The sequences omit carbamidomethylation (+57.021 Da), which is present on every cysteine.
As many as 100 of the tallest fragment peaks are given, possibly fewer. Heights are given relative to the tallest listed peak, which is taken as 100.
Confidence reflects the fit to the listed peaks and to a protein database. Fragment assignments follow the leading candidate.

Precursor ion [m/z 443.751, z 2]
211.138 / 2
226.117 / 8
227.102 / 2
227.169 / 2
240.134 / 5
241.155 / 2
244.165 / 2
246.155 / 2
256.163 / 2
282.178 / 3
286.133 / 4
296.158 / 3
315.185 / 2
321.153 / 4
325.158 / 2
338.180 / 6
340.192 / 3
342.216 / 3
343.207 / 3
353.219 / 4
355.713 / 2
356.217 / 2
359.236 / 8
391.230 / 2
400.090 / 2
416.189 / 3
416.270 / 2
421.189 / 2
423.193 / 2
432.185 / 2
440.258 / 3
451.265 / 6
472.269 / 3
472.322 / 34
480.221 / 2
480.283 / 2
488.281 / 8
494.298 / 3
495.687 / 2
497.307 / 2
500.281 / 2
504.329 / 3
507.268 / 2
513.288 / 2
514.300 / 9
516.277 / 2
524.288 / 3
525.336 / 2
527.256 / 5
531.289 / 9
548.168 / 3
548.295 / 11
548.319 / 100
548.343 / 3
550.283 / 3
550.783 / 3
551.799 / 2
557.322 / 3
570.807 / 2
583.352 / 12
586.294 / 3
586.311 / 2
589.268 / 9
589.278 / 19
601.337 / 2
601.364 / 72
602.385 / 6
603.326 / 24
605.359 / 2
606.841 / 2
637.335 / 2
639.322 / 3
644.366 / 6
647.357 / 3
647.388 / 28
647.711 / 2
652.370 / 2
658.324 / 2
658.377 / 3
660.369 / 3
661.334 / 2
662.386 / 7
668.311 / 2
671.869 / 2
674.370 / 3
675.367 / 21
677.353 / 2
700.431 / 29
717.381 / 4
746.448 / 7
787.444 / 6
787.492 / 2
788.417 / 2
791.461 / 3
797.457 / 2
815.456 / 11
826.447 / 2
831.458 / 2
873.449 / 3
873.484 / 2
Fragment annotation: y5 (601.364); y4 (472.322); y6 (700.431); y5-18 (583.352); y7 (815.456); y3 (359.236); b3 (286.133); y3-17 (342.216); y2 (246.155); internal-ELL (356.217); y7-18 (797.457)
Shortlist: {"ADVELLAR": 0.99}
Elemental formula: C38H67N11O13; Intensity explained: 28%; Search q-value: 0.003; Source protein: Shikimate kinase (aroK, B8H331); Protein positions: 132-139; Precursor neutral mass: 885.487 Da

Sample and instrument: Origin (species): Caulobacter vibrioides NA1000. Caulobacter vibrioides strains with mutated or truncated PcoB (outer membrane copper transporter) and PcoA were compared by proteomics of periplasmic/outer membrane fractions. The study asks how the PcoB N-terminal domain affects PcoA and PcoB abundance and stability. Recorded for this sample: strain: NA1000; medium: PYE. The digest was prepared with trypsin. Instrument of acquisition: timsTOF Pro.